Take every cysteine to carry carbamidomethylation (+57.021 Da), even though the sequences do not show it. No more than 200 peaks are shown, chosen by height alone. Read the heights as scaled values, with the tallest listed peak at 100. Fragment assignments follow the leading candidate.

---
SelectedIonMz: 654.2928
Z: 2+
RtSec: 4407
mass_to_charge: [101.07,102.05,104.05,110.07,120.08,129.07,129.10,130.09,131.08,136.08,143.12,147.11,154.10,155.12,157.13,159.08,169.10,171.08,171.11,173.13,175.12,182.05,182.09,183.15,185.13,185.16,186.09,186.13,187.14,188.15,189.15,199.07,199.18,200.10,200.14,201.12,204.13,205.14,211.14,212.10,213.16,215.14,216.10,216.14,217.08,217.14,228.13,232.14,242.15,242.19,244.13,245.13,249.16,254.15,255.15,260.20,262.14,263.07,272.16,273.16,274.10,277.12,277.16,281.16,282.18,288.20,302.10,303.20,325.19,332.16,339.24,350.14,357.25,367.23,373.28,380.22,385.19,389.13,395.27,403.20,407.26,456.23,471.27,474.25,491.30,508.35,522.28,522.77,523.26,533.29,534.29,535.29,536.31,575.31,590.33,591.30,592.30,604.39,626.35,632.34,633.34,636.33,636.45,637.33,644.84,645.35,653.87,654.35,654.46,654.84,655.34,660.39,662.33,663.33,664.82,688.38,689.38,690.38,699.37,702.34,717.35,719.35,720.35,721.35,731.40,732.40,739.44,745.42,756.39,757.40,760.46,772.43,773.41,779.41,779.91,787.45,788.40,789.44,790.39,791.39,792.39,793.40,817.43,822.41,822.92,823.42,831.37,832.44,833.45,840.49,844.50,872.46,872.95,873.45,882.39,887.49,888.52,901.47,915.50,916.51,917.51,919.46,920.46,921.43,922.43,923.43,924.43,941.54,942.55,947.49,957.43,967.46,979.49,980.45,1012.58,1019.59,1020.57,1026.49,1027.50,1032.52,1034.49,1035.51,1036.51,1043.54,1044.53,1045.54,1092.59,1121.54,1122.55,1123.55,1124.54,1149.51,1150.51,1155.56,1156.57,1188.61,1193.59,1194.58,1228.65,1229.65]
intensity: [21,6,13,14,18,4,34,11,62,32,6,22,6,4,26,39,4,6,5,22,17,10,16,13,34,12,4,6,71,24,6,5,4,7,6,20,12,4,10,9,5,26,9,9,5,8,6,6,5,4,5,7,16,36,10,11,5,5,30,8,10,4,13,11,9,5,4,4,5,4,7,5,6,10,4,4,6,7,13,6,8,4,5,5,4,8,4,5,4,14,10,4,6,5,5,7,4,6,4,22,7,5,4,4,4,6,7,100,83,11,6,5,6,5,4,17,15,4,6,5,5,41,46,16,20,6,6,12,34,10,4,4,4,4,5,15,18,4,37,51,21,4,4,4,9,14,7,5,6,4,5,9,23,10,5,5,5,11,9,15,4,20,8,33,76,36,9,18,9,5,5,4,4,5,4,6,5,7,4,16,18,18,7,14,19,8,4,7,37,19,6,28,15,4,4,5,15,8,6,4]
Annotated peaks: 147.11: y1 +K | 260.20: y2 +L | 407.26: y3 +F | 536.31: y4 +E | 699.37: y5 +Y | 756.39: y6 +G | 919.46: y7 +Y | 1034.49: y8 +D | 1149.51: y9 +D | 159.08: b2 +SA | 274.10: b3 +D | 389.13: b4 +D | 129.10: y1-H2O | 130.09: y1-NH3 | 242.19: y2-H2O | 131.08: a2 | 102.05: immonium E | 120.08: immonium F | 136.08: immonium Y | 757.40: y6 isotope | 920.46: y7 isotope | 1150.51: y9 isotope
Candidate: SADDYGYEFLK
Est. probability: 99%
Modifications: none; Mass error: -0.5 ppm; Intensity explained: 16%; Bonds covered: 9 of 10; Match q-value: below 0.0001
Probable co-eluting peptide: IASIMAGEGMLGR, charge 2, m/z 653.34; its peaks: 175.12: y1 | 185.13: b2 | 232.14: y2 | 272.16: b3 | 533.29: y5 | 662.33: y6 | 719.35: y7 | 790.39: y8 | 921.43: y9 | 1121.54: y11

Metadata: Peptides were generated by digestion with trypsin. Fragmentation by HCD; spectra measured on Orbitrap Exploris 480.